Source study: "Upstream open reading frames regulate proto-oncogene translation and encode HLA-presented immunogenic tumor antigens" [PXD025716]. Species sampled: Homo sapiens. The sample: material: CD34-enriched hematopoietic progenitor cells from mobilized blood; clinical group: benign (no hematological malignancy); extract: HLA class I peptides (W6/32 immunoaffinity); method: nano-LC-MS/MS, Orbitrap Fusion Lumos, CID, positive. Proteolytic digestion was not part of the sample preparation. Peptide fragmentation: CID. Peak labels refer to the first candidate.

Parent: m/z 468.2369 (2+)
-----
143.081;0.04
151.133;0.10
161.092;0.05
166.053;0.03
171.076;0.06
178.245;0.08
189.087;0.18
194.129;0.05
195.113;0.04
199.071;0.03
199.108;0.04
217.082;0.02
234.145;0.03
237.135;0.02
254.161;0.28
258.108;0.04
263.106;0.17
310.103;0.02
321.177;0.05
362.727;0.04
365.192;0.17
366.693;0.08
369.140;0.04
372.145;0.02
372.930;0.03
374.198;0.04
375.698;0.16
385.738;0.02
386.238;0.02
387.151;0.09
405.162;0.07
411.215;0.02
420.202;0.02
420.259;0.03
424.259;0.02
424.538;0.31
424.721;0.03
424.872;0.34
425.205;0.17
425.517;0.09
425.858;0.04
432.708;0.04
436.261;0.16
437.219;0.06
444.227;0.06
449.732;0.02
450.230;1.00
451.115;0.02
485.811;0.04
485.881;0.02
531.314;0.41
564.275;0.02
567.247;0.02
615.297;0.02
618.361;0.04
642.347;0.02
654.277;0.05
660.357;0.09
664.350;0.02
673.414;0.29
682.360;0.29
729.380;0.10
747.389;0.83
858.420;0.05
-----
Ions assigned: a2 at 161.092, b2-18 at 171.076, b2 at 189.087, y2 at 234.145, b3-18 at 258.108, y3 at 321.177, y7-18^2 at 365.192, y7^2 at 374.198, b4-18 at 387.151, b4 at 405.162, y8^2 at 424.721, y5 at 531.314, b6 at 615.297, y6-18 at 642.347, y6 at 660.357, y7-18 at 729.380, y7 at 747.389
Interpretation: STSEPLSSK (secure)
Mods: none | Formula: C38H66N10O17 | Monoisotopic mass: 934.4607 Da | Precursor mass error: -1.6 ppm | Intensity explained: 33% | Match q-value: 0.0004 | From protein: Leukosialin (SPN, P16150) | Location: 35-43 | Organism: Homo sapiens | Neutral mass: 934.459 Da | Order taken from the database: P5-L6, S8-K9